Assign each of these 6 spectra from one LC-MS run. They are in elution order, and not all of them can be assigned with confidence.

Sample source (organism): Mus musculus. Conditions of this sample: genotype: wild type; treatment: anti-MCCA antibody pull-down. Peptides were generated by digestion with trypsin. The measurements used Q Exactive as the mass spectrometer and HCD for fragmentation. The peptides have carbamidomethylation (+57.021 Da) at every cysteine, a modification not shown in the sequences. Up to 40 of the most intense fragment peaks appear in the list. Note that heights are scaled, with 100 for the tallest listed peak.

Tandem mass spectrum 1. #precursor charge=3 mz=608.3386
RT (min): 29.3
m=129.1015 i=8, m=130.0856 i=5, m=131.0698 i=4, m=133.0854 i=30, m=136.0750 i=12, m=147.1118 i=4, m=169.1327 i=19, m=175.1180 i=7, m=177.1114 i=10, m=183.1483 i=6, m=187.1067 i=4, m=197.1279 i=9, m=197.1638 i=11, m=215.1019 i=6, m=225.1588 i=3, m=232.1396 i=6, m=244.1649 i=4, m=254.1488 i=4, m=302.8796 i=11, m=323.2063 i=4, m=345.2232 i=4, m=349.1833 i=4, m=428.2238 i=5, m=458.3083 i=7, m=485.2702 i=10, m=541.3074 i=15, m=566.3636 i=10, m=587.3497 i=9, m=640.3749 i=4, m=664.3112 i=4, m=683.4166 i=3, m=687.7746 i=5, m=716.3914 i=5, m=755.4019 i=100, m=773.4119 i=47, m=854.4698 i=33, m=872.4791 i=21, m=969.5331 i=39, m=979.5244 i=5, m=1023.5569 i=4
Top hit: (ac)-RTGAIVDVPVGEELLGR (80%)
Assigned peaks:
m=129.1015 i=8 (?), m=130.0856 i=5 (?), m=131.0698 i=4 (?), m=133.0854 i=30 (?), m=136.0750 i=12 (?), m=147.1118 i=4 (?), m=169.1327 i=19 (VP-28 internal), m=175.1180 i=7 (y(1)), m=177.1114 i=10 (?), m=183.1483 i=6 (?), m=187.1067 i=4 (VD-28 internal), m=197.1279 i=9 (VP internal), m=197.1638 i=11 (?), m=215.1019 i=6 (VD internal), m=225.1588 i=3 (?), m=232.1396 i=6 (y(2)), m=244.1649 i=4 (?), m=254.1488 i=4 (PVG internal), m=302.8796 i=11 (?), m=323.2063 i=4 (?), m=345.2232 i=4 (y(3)), m=349.1833 i=4 (?), m=428.2238 i=5 (b(4)), m=458.3083 i=7 (y(4)), m=485.2702 i=10 (y(9)(2+)), m=541.3074 i=15 (b(5)), m=566.3636 i=10 (?), m=587.3497 i=9 (y(5)), m=640.3749 i=4 (b(6)), m=664.3112 i=4 (?), m=683.4166 i=3 (?), m=687.7746 i=5 (?), m=716.3914 i=5 (y(6)), m=755.4019 i=100 (b(7)), m=773.4119 i=47 (y(7)), m=854.4698 i=33 (b(8)), m=872.4791 i=21 (y(8)), m=969.5331 i=39 (y(9)), m=979.5244 i=5 (?), m=1023.5569 i=4 (?)

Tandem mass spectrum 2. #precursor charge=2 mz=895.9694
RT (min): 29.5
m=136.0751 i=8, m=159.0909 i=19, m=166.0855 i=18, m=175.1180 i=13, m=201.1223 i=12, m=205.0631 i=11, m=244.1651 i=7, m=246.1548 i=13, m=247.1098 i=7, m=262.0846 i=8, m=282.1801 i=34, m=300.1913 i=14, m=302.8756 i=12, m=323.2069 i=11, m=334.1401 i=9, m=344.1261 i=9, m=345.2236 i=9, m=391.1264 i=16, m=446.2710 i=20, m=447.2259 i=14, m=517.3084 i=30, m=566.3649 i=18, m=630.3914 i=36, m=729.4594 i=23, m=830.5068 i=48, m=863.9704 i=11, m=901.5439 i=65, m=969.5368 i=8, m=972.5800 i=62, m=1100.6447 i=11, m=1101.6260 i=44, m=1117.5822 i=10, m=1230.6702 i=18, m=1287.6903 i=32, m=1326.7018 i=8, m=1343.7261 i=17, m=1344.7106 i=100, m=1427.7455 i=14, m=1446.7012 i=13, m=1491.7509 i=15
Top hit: ISVM(ox)GGEQ(deam)AATVLATVAR (99%)
Formula: C75H131N21O27S; Error: -0.1 ppm; Source protein: Methylcrotonoyl-CoA carboxylase beta chain, mitochondrial (Mccc2, Q3ULD5)
Assigned peaks:
m=136.0751 i=8 (?), m=159.0909 i=19 (?), m=166.0855 i=18 (?), m=175.1180 i=13 (y(1)), m=201.1223 i=12 (b(2)), m=205.0631 i=11 (M(ox)G internal), m=244.1651 i=7 (?), m=246.1548 i=13 (y(2)), m=247.1098 i=7 (VM(ox) internal), m=262.0846 i=8 (M(ox)GG internal), m=282.1801 i=34 (b(3)-18), m=300.1913 i=14 (b(3)), m=302.8756 i=12 (?), m=323.2069 i=11 (?), m=334.1401 i=9 (SVM(ox) internal), m=344.1261 i=9 (?), m=345.2236 i=9 (y(3)), m=391.1264 i=16 (M(ox)GGE internal), m=446.2710 i=20 (y(4)), m=447.2259 i=14 (b(4)), m=517.3084 i=30 (y(5)), m=566.3649 i=18 (?), m=630.3914 i=36 (y(6)), m=729.4594 i=23 (y(7)), m=830.5068 i=48 (y(8)), m=863.9704 i=11 (precursor-64(2+)), m=901.5439 i=65 (y(9)), m=969.5368 i=8 (?), m=972.5800 i=62 (y(10)), m=1100.6447 i=11 (?), m=1101.6260 i=44 (y(11)), m=1117.5822 i=10 (?), m=1230.6702 i=18 (y(12)), m=1287.6903 i=32 (y(13)), m=1326.7018 i=8 (y(14)-18), m=1343.7261 i=17 (?), m=1344.7106 i=100 (y(14)), m=1427.7455 i=14 (y(15)-64), m=1446.7012 i=13 (b(15)), m=1491.7509 i=15 (y(15))

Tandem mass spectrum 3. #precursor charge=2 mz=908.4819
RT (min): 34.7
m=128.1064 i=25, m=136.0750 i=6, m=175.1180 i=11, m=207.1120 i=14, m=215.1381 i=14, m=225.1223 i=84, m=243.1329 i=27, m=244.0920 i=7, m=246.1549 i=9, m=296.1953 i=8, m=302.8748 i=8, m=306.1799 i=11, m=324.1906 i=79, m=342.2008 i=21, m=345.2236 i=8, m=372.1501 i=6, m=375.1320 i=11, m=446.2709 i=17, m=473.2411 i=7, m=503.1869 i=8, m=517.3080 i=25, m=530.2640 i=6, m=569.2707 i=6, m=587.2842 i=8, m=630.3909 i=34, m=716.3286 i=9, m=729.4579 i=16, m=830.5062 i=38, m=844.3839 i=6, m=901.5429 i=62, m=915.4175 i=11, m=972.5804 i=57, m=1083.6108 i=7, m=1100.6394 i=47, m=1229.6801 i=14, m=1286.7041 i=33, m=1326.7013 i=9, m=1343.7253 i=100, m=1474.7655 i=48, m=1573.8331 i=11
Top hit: (ac)-ISVMGGEQAATVLATVAR (80%)
Assigned peaks:
m=128.1064 i=25 (a(1)), m=136.0750 i=6 (?), m=175.1180 i=11 (y(1)), m=207.1120 i=14 (?), m=215.1381 i=14 (a(2)), m=225.1223 i=84 (b(2)-18), m=243.1329 i=27 (b(2)), m=244.0920 i=7 (GGE internal), m=246.1549 i=9 (y(2)), m=296.1953 i=8 (?), m=302.8748 i=8 (?), m=306.1799 i=11 (?), m=324.1906 i=79 (b(3)-18), m=342.2008 i=21 (b(3)), m=345.2236 i=8 (y(3)), m=372.1501 i=6 (GGEQ internal), m=375.1320 i=11 (MGGE internal), m=446.2709 i=17 (y(4)), m=473.2411 i=7 (b(4)), m=503.1869 i=8 (?), m=517.3080 i=25 (y(5)), m=530.2640 i=6 (b(5)), m=569.2707 i=6 (b(6)-18), m=587.2842 i=8 (b(6)), m=630.3909 i=34 (y(6)), m=716.3286 i=9 (b(7)), m=729.4579 i=16 (y(7)), m=830.5062 i=38 (y(8)), m=844.3839 i=6 (b(8)), m=901.5429 i=62 (y(9)), m=915.4175 i=11 (b(9)), m=972.5804 i=57 (y(10)), m=1083.6108 i=7 (y(11)-17), m=1100.6394 i=47 (y(11)), m=1229.6801 i=14 (y(12)), m=1286.7041 i=33 (y(13)), m=1326.7013 i=9 (y(14)-17), m=1343.7253 i=100 (y(14)), m=1474.7655 i=48 (y(15)), m=1573.8331 i=11 (y(16))

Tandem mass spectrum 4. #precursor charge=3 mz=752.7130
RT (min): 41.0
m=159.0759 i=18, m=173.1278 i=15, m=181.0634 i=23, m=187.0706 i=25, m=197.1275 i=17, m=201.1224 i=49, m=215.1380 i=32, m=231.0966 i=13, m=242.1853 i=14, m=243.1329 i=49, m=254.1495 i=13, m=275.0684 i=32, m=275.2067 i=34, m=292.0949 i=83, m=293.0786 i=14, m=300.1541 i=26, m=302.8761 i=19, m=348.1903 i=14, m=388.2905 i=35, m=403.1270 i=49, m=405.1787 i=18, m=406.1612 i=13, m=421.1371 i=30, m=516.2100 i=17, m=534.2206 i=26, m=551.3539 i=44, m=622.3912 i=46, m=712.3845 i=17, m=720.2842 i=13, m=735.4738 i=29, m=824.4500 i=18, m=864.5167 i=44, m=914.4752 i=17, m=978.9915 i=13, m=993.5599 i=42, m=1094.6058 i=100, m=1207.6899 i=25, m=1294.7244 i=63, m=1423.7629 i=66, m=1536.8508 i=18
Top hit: ADLEM(diox)QIESLTEELAYLKK (90%)
Formula: C98H162N22O36S; Error: -3.1 ppm; Source protein: Keratin, type I cytoskeletal 10 (KRT10, P13645)
Assigned peaks:
m=159.0759 i=18 (a(2)), m=173.1278 i=15 (SL-28 internal), m=181.0634 i=23 (?), m=187.0706 i=25 (b(2)), m=197.1275 i=17 (LT-18 internal), m=201.1224 i=49 (SL internal), m=215.1380 i=32 (LT internal), m=231.0966 i=13 (TE internal), m=242.1853 i=14 (LK internal), m=243.1329 i=49 (LE internal), m=254.1495 i=13 (?), m=275.0684 i=32 (EM(diox)-18 internal), m=275.2067 i=34 (y(2)), m=292.0949 i=83 (M(diox)Q internal), m=293.0786 i=14 (EM(diox) internal), m=300.1541 i=26 (b(3)), m=302.8761 i=19 (?), m=348.1903 i=14 (LAY internal), m=388.2905 i=35 (y(3)), m=403.1270 i=49 (EM(diox)Q-18 internal), m=405.1787 i=18 (M(diox)QI internal), m=406.1612 i=13 (LEM(diox) internal), m=421.1371 i=30 (EM(diox)Q internal), m=516.2100 i=17 (?), m=534.2206 i=26 (LEM(diox)Q internal), m=551.3539 i=44 (y(4)), m=622.3912 i=46 (y(5)), m=712.3845 i=17 (y(12)(2+)), m=720.2842 i=13 (b(6)), m=735.4738 i=29 (y(6)), m=824.4500 i=18 (y(14)-17(2+)), m=864.5167 i=44 (y(7)), m=914.4752 i=17 (y(15)(2+)), m=978.9915 i=13 (y(16)(2+)), m=993.5599 i=42 (y(8)), m=1094.6058 i=100 (y(9)), m=1207.6899 i=25 (y(10)), m=1294.7244 i=63 (y(11)), m=1423.7629 i=66 (y(12)), m=1536.8508 i=18 (y(13))

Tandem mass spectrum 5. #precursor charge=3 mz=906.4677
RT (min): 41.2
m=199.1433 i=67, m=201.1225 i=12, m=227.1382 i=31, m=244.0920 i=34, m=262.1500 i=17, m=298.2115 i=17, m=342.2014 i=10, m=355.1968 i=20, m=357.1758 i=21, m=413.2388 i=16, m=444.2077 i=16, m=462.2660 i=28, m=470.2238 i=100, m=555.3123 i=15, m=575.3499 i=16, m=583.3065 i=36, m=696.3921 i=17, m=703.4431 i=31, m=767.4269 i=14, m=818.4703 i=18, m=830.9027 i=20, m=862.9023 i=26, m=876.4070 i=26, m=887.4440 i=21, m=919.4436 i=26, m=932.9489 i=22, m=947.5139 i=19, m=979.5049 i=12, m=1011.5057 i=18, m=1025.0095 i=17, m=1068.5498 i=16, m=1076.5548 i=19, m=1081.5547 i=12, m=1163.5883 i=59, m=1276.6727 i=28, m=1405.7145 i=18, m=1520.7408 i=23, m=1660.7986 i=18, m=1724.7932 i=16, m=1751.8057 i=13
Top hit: (+26)-SLQDIIAILGM(ox)DELSEEDKLTVSR (90%)
Error: -1.0 ppm; Source protein: ATP synthase F(1) complex catalytic subunit beta, mitochondrial (Atp5f1b, P56480)
Assigned peaks:
m=199.1433 i=67 (a(2)), m=201.1225 i=12 (LS internal), m=227.1382 i=31 (b(2)), m=244.0920 i=34 (QD internal), m=262.1500 i=17 (y(2)), m=298.2115 i=17 (IIA internal), m=342.2014 i=10 (DII internal), m=355.1968 i=20 (b(3)), m=357.1758 i=21 (LQD internal), m=413.2388 i=16 (DIIA internal), m=444.2077 i=16 (?), m=462.2660 i=28 (y(4)), m=470.2238 i=100 (b(4)), m=555.3123 i=15 (a(5)), m=575.3499 i=16 (y(5)), m=583.3065 i=36 (b(5)), m=696.3921 i=17 (b(6)), m=703.4431 i=31 (y(6)), m=767.4269 i=14 (b(7)), m=818.4703 i=18 (y(7)), m=830.9027 i=20 (y(15)-64(2+)), m=862.9023 i=26 (y(15)(2+)), m=876.4070 i=26 (?), m=887.4440 i=21 (y(16)-64(2+)), m=919.4436 i=26 (y(16)(2+)), m=932.9489 i=22 (?), m=947.5139 i=19 (y(8)), m=979.5049 i=12 (y(18)-64(2+)), m=1011.5057 i=18 (y(18)(2+)), m=1025.0095 i=17 (?), m=1068.5498 i=16 (?), m=1076.5548 i=19 (y(9)), m=1081.5547 i=12 (?), m=1163.5883 i=59 (y(10)), m=1276.6727 i=28 (y(11)), m=1405.7145 i=18 (y(12)), m=1520.7408 i=23 (y(13)), m=1660.7986 i=18 (y(15)-64), m=1724.7932 i=16 (y(15)), m=1751.8057 i=13 (?)

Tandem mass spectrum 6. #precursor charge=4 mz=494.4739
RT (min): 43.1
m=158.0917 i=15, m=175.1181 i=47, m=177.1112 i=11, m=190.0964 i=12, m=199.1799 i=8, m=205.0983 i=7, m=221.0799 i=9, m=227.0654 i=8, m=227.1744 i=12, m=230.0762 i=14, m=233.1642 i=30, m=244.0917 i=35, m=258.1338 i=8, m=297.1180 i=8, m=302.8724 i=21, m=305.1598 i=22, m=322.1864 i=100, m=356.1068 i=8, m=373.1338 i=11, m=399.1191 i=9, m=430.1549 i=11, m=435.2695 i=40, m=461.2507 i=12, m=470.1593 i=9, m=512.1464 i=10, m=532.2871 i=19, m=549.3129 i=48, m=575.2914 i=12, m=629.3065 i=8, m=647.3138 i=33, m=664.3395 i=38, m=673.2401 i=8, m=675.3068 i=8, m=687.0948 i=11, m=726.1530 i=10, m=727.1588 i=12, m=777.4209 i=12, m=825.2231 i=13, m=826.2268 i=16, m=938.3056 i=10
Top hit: DQEGQDVLLFIDNIFR, carrying an iron(III) ion in place of three protons (+52.911 Da) at an undetermined site (90%)
Source protein: ATP synthase F(1) complex catalytic subunit beta, mitochondrial (Atp5f1b, P56480)
Assigned peaks:
m=158.0917 i=15 (y(1)-17), m=175.1181 i=47 (y(1)), m=177.1112 i=11 (?), m=190.0964 i=12 (?), m=199.1799 i=8 (LL-28 internal), m=205.0983 i=7 (?), m=221.0799 i=9 (?), m=227.0654 i=8 (b(2)-17), m=227.1744 i=12 (LL internal), m=230.0762 i=14 (DN internal), m=233.1642 i=30 (?), m=244.0917 i=35 (b(2)), m=258.1338 i=8 (?), m=297.1180 i=8 (?), m=302.8724 i=21 (?), m=305.1598 i=22 (y(2)-17), m=322.1864 i=100 (y(2)), m=356.1068 i=8 (b(3)-17), m=373.1338 i=11 (b(3)), m=399.1191 i=9 (?), m=430.1549 i=11 (b(4)), m=435.2695 i=40 (y(3)), m=461.2507 i=12 (?), m=470.1593 i=9 (?), m=512.1464 i=10 (?), m=532.2871 i=19 (y(4)-17), m=549.3129 i=48 (y(4)), m=575.2914 i=12 (?), m=629.3065 i=8 (?), m=647.3138 i=33 (y(5)-17), m=664.3395 i=38 (y(5)), m=673.2401 i=8 (?), m=675.3068 i=8 (?), m=687.0948 i=11 (?), m=726.1530 i=10 (b(6)), m=727.1588 i=12 (?), m=777.4209 i=12 (y(6)), m=825.2231 i=13 (b(7)), m=826.2268 i=16 (?), m=938.3056 i=10 (b(8))